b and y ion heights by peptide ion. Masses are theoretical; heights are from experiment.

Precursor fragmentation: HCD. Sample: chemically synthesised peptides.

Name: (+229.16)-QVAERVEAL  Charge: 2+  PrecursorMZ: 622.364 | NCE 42
132.102 31 y1
203.139 27 y2
332.182 3 y3
358.229 100 b1
407.243 61 b5^2
456.777 8 b6^2
457.297 78 b2
521.298 62 b7^2
528.334 91 b3
556.817 9 b8^2
587.351 36 y5
657.377 56 b4
716.394 8 y6
787.431 28 y7
813.478 2 b5
886.499 41 y8
1041.589 2 b7

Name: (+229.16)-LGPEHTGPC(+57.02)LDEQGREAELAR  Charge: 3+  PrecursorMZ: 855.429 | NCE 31
175.119 34 y1
246.156 3 y2
343.254 37 b1
359.240 23 y3
382.219 5 b5^2
400.276 19 b2
422.735 1 y7^2
432.742 4 b6^2
451.246 2 y8^2
461.253 2 b7^2
488.283 2 y4
515.275 30 y9^2
559.320 10 y5
579.797 100 y10^2
589.795 4 b9^2
626.371 21 b4
637.310 5 y11^2
646.337 4 b10^2
688.362 7 y6
693.852 3 y12^2
703.850 10 b11^2
763.430 15 b5
768.372 4 b12^2
822.394 9 y14^2
832.401 5 b13^2
850.905 20 y15^2
864.478 9 b6
901.429 21 y16^2
921.499 7 b7
938.962 5 b15^2
969.958 38 y17^2
1003.484 10 b16^2
1034.479 3 y18^2
1039.002 3 b17^2
1083.006 28 y19^2
1103.523 36 b18^2
1111.516 68 y20^2
1158.586 7 y10
1160.065 11 b19^2
1195.584 47 b20^2
1406.694 34 b11
1535.736 7 b12

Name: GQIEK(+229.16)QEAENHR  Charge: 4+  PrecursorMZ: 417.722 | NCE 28
175.119 61 y1
186.087 76 b2
213.614 17 y3^2
312.178 26 y2
313.654 17 y5^2
414.225 57 y8^3
426.221 24 y3
457.239 65 y9^3
494.934 100 y10^3
555.263 46 y4
620.833 46 y8^2
626.300 78 y5
685.355 24 y9^2
755.343 33 y6

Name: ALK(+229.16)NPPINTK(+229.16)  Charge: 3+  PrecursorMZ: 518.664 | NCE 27
185.128 1 b2
328.718 7 b4^2
376.276 12 y1
377.245 13 b5^2
401.255 5 y5^2
425.771 11 b6^2
449.782 100 y6^2
477.323 10 y2
482.313 10 b7^2
506.803 3 y7^2
539.335 3 b8^2
542.386 9 b3
589.858 2 b9^2
591.366 34 y3
656.429 48 b4
685.432 3 y8^2
704.450 10 y4
801.503 25 y5
898.556 6 y6